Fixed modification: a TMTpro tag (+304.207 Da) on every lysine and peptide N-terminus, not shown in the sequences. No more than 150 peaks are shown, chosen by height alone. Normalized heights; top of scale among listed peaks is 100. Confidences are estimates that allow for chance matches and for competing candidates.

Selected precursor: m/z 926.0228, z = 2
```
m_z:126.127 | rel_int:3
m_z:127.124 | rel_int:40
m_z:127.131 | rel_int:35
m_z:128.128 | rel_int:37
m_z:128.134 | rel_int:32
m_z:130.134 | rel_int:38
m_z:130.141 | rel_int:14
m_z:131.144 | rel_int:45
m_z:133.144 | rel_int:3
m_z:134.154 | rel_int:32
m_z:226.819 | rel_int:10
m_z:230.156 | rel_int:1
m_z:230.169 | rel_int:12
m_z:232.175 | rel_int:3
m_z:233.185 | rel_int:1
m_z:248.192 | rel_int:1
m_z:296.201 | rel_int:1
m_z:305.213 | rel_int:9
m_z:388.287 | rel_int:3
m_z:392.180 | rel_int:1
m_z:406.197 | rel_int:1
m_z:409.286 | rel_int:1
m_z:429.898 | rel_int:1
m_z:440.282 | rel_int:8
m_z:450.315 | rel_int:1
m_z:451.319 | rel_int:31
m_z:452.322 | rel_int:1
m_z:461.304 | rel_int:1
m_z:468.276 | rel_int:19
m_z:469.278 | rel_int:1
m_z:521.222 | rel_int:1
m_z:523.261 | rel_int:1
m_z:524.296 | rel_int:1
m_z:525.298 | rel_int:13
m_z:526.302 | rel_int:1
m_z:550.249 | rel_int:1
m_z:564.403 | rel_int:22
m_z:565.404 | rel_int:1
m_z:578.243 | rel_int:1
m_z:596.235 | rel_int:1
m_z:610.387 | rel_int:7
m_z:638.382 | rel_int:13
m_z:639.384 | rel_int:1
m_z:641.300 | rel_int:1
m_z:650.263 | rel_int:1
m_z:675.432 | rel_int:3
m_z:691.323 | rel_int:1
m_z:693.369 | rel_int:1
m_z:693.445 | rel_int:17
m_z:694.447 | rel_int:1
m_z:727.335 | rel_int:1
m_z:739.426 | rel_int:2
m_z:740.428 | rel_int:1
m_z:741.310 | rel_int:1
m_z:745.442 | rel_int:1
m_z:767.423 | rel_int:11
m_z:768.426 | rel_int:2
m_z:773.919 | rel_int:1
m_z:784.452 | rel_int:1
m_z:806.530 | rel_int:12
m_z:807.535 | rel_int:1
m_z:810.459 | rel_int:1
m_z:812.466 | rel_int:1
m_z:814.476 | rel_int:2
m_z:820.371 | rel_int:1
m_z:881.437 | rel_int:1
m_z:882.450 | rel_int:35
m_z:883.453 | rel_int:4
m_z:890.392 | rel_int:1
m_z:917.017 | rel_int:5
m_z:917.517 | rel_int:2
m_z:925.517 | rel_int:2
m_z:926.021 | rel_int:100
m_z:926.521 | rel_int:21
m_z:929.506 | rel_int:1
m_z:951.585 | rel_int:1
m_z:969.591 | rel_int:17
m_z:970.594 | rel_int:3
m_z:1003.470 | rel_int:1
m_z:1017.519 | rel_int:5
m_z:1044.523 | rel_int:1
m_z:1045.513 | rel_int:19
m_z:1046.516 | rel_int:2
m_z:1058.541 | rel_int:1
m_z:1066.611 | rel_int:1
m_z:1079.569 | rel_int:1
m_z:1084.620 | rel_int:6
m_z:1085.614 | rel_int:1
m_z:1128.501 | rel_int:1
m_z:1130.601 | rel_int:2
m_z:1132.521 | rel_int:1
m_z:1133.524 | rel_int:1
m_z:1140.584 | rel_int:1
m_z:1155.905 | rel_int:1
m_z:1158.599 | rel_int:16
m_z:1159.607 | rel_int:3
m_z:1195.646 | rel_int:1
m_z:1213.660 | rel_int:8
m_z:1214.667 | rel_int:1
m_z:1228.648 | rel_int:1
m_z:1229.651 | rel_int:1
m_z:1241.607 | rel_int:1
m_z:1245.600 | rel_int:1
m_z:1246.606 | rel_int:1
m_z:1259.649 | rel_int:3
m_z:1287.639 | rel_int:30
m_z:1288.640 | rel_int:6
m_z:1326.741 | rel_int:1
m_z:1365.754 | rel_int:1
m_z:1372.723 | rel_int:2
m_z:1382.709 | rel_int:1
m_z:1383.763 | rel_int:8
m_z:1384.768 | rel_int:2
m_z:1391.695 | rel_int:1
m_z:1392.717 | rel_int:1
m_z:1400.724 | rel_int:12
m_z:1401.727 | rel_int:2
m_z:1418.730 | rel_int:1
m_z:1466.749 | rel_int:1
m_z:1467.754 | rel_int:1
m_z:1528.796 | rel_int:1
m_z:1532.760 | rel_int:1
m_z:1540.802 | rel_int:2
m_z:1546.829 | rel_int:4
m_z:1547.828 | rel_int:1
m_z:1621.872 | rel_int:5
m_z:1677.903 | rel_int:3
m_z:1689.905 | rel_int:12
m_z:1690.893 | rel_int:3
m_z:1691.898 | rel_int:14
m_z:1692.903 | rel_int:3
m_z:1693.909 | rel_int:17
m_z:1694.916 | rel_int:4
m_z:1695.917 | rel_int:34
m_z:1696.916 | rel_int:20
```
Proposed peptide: YGIEDYLEIK
How sure: 99%
Formula: C74[13C]14H137N13[15N]4O25; Precursor error: -0.7 ppm; Share of listed intensity explained: 80%; Bond coverage: 9 of 9
Fragment ions: y1 = 451.319, y2 = 564.403, y3 = 693.445, y4 = 806.530, y5 = 969.591, y6 = 1084.620, y7 = 1213.660, y8 = 1326.741, y9 = 1383.763, b1 = 468.276, b2 = 525.298, b3 = 638.382, b4 = 767.423, b5 = 882.450, b6 = 1045.513, b7 = 1158.599, b8 = 1287.639, b9 = 1400.724, y3-H2O = 675.432, y5-H2O = 951.585, y6-H2O = 1066.611, y7-H2O = 1195.646, y9-H2O = 1365.754, b7-H2O = 1140.584, b9-H2O = 1382.709, a1 = 440.282, a3 = 610.387, a4 = 739.426, a6 = 1017.519, a7 = 1130.601, a8 = 1259.649, a9 = 1372.723, p-H2O++ = 917.017, p++ = 926.021, DYL internal = 392.180, YLE internal = 406.197, IEDY internal = 521.222, tag ion = 305.213, reporter = 126.127, reporter = 127.124, reporter = 127.131, reporter = 128.128, reporter = 128.134, reporter = 130.134, reporter = 130.141, reporter = 131.144, reporter = 133.144, reporter = 134.154, y1 iso1 = 452.322, b1 iso1 = 469.278, b2 iso1 = 526.302, y2 iso1 = 565.404, b3 iso1 = 639.384, y3 iso1 = 694.447, a4 iso1 = 740.428, b4 iso1 = 768.426, y4 iso1 = 807.535, b5 iso1 = 883.453, p-H2O++ iso1 = 917.517, p++ iso1 = 926.521, y5 iso1 = 970.594, b6 iso1 = 1046.516, y6 iso1 = 1085.614, b7 iso1 = 1159.607, y7 iso1 = 1214.667, b8 iso1 = 1288.640, y9 iso1 = 1384.768, b9 iso1 = 1401.727

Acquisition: Digest: trypsin. Analysis was carried out on Orbitrap Fusion Lumos.